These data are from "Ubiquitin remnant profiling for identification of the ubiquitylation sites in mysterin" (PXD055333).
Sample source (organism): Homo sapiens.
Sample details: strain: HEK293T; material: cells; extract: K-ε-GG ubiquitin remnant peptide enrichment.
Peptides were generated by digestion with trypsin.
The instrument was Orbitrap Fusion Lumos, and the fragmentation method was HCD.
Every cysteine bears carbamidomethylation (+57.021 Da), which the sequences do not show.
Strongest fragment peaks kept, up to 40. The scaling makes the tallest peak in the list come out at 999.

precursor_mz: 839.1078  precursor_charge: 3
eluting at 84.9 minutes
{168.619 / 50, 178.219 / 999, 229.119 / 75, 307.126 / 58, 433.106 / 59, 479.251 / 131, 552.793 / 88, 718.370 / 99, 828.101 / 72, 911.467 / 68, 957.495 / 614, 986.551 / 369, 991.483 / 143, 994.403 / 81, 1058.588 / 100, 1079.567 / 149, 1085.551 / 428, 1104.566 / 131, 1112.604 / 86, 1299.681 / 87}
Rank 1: EK[GG]SNFSLAILNVGAPAAGMNAAVR
Conf.: weak
Peak identities: 718.370 -> y7; 957.495 -> y10; 479.251 -> y10^2; 1085.551 -> y12; 991.483 -> b8; 1104.566 -> b9; 552.793 -> b9^2